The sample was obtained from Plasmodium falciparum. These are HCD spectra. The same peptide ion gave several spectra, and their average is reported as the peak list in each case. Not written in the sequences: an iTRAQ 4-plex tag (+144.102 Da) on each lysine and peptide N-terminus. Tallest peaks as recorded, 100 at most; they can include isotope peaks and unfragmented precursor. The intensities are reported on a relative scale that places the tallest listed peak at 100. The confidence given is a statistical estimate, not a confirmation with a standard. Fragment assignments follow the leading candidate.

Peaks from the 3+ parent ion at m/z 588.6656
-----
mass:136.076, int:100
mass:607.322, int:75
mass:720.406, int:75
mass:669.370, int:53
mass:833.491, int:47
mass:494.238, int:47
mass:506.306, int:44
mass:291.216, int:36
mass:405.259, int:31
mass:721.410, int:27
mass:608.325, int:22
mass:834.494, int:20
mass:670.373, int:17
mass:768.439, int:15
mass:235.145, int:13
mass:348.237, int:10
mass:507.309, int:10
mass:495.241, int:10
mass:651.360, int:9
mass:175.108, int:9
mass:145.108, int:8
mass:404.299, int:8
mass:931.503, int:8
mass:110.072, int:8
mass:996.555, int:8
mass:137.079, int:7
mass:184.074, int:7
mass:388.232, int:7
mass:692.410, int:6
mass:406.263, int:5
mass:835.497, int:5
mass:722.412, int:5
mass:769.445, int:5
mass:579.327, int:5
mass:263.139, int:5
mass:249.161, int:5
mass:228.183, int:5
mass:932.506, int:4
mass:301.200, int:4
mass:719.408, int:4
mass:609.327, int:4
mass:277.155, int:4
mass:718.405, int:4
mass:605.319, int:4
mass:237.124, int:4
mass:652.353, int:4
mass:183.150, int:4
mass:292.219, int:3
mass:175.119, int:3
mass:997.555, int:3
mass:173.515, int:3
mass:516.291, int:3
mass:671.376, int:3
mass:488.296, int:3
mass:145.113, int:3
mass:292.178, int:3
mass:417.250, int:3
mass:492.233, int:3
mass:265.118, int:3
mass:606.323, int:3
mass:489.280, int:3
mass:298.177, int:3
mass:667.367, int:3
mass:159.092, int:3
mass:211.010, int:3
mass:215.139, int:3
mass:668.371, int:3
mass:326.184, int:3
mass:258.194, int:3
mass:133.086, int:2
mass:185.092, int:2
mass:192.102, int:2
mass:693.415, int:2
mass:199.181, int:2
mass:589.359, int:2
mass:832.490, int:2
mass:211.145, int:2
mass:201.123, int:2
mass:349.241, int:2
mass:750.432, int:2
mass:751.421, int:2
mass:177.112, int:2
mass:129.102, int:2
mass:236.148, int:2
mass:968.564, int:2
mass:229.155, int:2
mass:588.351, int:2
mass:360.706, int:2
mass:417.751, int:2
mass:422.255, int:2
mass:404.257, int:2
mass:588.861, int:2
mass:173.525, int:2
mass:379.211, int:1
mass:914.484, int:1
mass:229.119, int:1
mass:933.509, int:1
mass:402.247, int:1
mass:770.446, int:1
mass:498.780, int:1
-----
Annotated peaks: 291.216 y1 +K, 405.259 y2 +N, 506.306 y3 +T, 669.370 y4 +Y, 768.439 y5 +V, 931.503 y6 +Y, 292.178 b1 +F, 379.211 b2 +S, 494.238 b3 +D, 607.322 b4 +L, 720.406 b5 +I, 833.491 b6 +L, 996.555 b7 +Y, 388.232 y2-NH3, 488.296 y3-H2O, 489.280 y3-NH3, 651.360 y4-H2O, 326.184 y4-H2O(2+), 750.432 y5-H2O, 914.484 y6-NH3, 579.327 a4, 692.410 a5, 968.564 a7, 201.123 DL-CO internal, 229.119 DL internal, 235.145 YV-CO internal, 237.124 YT-CO internal, 249.161 LY-CO internal, 263.139 YV internal, 265.118 YT internal, 277.155 LY internal, 136.076 imm(Y), 145.108 whole tag, 137.079 imm(Y) M+1, 236.148 YV-CO internal M+1, 292.219 y1 M+1, 406.263 y2 M+1, 495.241 b3 M+1, 507.309 y3 M+1, 608.325 b4 M+1, 609.327 b4 M+2, 652.353 y4-H2O M+1, 670.373 y4 M+1, 671.376 y4 M+2, 693.415 a5 M+1, 721.410 b5 M+1, 722.412 b5 M+2, 769.445 y5 M+1, 770.446 y5 M+2, 834.494 b6 M+1, 835.497 b6 M+2, 932.506 y6 M+1, 933.509 y6 M+2, 997.555 b7 M+1
Best match: FSDLILYVYTNK
P(correct): 99%
Modifications: only the fixed ones | Calculated monoisotopic mass: 1762.9749 Da | Matched intensity: 84% | Stretches of unproven order: none